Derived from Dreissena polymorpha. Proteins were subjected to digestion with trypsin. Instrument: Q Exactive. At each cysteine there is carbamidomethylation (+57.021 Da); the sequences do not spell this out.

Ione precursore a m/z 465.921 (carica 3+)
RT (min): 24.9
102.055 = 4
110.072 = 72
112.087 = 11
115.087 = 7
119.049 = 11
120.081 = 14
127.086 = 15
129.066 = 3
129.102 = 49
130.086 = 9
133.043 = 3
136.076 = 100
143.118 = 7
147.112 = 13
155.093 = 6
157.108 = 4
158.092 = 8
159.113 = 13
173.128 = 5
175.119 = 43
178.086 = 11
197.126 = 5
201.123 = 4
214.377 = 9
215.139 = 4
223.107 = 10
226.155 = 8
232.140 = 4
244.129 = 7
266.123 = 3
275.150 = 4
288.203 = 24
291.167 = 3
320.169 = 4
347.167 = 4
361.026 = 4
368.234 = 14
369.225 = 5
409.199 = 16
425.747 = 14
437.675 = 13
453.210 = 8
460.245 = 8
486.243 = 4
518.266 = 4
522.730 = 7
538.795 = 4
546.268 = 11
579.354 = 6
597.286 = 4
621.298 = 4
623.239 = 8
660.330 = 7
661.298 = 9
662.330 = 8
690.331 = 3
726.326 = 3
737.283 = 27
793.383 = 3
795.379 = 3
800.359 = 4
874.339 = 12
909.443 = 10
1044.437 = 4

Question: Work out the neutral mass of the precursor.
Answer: The neutral mass is 1394.741 Da, from (m/z − 1.00728) × 3.

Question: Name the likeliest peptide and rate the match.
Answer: RYPEDRLPPPR
P(correct): 0.99

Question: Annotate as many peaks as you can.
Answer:
Imm-E 102.06
Imm-R-NH3 112.09
Imm-Y 136.08
y1-H2O 157.11
y1-NH3 158.09
y1 175.12
b2 320.17
y6++ 368.23
y3 369.23
b6++ 409.20
y7++ 425.75
parent-NH3+++ 460.25
y9++ 538.80
b4 546.27
y5 579.35
b5 661.30
b6-NH3 800.36

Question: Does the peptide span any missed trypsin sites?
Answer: 2, namely after R1 and R6.

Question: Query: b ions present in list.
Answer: b2, b4, b5 and b6.

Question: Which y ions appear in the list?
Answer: y1, y3, y5, y6, y7 and y9.

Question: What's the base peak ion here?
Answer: The peak at m/z 136.076 is assigned to Imm-Y, which represents the immonium ion of tyrosine.